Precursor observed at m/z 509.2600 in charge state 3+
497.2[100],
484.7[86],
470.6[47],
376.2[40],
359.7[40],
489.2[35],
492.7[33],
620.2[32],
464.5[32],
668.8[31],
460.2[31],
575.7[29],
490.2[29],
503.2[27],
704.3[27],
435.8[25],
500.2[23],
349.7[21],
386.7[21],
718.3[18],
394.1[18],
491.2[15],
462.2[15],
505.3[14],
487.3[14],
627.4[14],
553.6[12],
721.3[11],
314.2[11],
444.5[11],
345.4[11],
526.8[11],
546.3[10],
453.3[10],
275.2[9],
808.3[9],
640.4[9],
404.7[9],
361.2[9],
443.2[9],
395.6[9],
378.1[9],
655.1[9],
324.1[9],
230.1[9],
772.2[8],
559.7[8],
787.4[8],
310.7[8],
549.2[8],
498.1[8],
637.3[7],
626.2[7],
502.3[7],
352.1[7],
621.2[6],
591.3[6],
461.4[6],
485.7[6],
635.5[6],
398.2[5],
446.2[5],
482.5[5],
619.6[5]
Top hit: [+229.1629]-HS[+79.9663]LASTDEK[+229.1629] (prob. 0.99)
Chemical formula: C56[13C]8H107N14[15N]2O24P
Species: Homo sapiens
Stretches of unproven order: H1-S2
Fragment assignments:
y7++	497.2
y1	376.2
b4++	359.7
y3	620.2
b8++	575.7
b4	718.3
b7-H3PO4++	462.2
y2	505.3
y2-H2O	487.3
y4	721.3
b8-H3PO4++	526.8
b3-H3PO4++	275.2
y5	808.3
y5++ or b6-H3PO4++	404.7
y4++	361.2
b3++	324.1
b3-H3PO4	549.2
b7-H2O++	502.3
y4-H2O++	352.1
y3 isotope	621.2

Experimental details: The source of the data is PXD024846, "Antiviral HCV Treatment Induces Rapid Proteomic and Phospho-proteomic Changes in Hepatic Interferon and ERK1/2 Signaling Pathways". The sample was sourced from Homo sapiens. Experimental condition: material: liver biopsy; clinical group: chronic hepatitis C virus infection; treatment: before and after direct-acting antiviral therapy mixed in TMT plex. Measurements were performed with Orbitrap Fusion as the instrument. Fragment tolerance: 0.5 m/z.